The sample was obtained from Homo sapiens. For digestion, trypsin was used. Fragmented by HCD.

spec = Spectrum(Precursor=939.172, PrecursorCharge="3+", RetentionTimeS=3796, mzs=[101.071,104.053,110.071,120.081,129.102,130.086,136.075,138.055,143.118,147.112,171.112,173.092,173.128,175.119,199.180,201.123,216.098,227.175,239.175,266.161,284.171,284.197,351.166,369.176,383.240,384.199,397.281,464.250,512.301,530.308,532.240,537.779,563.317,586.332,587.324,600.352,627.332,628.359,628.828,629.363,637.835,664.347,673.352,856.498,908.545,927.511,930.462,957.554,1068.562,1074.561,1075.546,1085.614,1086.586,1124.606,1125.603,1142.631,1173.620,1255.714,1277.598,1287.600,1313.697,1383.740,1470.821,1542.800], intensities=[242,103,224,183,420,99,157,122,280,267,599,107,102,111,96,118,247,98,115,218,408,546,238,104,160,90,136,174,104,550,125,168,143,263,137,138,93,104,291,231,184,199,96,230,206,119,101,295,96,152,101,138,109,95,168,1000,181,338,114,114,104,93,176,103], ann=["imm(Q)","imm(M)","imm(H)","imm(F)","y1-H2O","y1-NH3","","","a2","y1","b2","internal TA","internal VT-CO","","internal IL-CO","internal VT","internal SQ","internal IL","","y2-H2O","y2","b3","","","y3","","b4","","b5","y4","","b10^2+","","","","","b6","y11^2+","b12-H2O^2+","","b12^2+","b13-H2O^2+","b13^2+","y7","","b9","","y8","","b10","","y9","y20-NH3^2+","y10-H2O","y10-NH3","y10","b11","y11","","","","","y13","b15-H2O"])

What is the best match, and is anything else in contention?
VAILDDKTAM[Oxidation]VTASQLGQTNLVFVHK
Match confidence: 0.99

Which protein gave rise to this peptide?
Nuclear pore membrane glycoprotein 210-like (NUP210L, Q5VU65), residues 311 to 336.

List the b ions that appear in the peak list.
b2, b3, b4, b5, b6, b9, b10, b11, b12 and b13.